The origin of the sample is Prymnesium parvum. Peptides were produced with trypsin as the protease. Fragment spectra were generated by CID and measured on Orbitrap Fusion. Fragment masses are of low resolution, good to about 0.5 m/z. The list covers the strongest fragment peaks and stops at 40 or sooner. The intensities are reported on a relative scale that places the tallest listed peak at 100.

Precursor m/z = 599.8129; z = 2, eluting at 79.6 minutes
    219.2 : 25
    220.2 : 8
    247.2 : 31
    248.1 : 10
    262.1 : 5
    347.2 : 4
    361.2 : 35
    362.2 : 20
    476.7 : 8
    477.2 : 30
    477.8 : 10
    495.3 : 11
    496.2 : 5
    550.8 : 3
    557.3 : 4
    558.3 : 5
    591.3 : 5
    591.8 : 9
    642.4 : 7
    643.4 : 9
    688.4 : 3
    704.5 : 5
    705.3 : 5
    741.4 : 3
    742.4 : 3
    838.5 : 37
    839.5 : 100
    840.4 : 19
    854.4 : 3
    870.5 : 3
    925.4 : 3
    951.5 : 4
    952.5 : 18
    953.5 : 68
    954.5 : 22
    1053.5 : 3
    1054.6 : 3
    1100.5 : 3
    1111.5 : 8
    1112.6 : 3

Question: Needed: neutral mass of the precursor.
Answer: 1197.611 Da, from (m/z − 1.00728) × 2.

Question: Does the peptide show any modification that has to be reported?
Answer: The answer is no.

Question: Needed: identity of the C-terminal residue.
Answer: Lysine, i.e. K.

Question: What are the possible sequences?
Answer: VFNPVFGYQK (99%)

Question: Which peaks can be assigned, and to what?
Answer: a_2 (219.2), b_2 (247.2), b_3 (361.2), y_8++ (476.7), y_4 (495.3), b_5 (557.3), precursor-NH3++ (591.8), y_5 (642.4), b_6 (704.5), y_6 (741.4), y_7 (838.5), y_8 (952.5)

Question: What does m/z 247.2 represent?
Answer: The ion b_2 accounts for m/z 247.2: the first 2 residues (VF), charge 1+.

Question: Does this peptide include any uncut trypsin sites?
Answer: No.

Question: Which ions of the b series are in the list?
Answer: b2, b3, b5 and b6.

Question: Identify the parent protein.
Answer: Crinkler (CRN) family protein (AB1Y20_007406, A0AB34IUX1), residues 423 to 432 (not unique: other genes encoding it, 3).